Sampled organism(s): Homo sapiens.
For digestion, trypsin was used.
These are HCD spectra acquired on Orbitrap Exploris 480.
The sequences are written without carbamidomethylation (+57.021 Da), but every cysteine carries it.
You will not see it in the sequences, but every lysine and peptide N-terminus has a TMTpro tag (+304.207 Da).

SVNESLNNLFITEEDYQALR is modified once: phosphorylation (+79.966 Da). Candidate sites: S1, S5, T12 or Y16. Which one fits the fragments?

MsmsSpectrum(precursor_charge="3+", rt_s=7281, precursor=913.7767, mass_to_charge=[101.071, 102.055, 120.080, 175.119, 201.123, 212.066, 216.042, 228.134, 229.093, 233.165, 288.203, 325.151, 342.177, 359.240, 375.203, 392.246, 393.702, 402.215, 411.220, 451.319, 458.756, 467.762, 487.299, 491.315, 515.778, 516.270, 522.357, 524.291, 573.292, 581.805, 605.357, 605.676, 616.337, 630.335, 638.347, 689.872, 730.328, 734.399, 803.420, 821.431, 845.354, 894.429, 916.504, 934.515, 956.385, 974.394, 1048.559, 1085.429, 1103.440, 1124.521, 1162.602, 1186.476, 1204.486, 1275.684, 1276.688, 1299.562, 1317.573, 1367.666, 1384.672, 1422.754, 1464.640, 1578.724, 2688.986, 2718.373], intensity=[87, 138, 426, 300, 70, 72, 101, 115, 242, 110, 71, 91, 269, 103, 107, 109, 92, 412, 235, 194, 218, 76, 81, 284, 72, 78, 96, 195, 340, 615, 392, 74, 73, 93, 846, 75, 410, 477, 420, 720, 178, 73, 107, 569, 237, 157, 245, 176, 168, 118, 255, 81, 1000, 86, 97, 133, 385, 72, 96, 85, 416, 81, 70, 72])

ion(s): y5 at 730.328, y6 at 845.354 and y8 at 1103.440 | fits: Y16 | does not fit: T12. For b5 at 821.431, b6 at 934.515 and y9 at 1204.486, Y16 gives a match and placement on S5 gives none. It is Y16, and not S1, that fits b5 at 821.431, b6 at 934.515 and y9 at 1204.486. The site turns out to be Y16: SVNESLNNLFITEEDY[Phospho]QALR.

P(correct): 0.99
Assigned peaks: 1204.49 -> y9 | 821.43 -> b5 | 934.52 -> b6 | 734.40 -> b4 | 120.08 -> F immonium | 803.42 -> b5-H2O | 1464.64 -> y11 | 730.33 -> y5 | 605.36 -> b3 | 1317.57 -> y10 | 175.12 -> y1 | 491.32 -> b2 | 342.18 -> int. LNN | 1162.60 -> b8 | 1048.56 -> b7 | 229.09 -> int. NN | 956.39 -> y7-H2O | 845.35 -> y6 | 1085.43 -> y8-H2O | 1103.44 -> y8 | 974.39 -> y7 | 102.06 -> E immonium | 1299.56 -> y10-H2O | 228.13 -> int. LN | 392.25 -> b1 | 375.20 -> int. NLF | 916.50 -> b6-H2O | 359.24 -> y3 | 216.04 -> Y(ph) immonium | 1276.69 -> b9 13C | 101.07 -> Q immonium | 1275.68 -> b9 | 1422.75 -> b10 | 487.30 -> y4 | 1186.48 -> y9-H2O | 288.20 -> y2 | 201.12 -> int. SL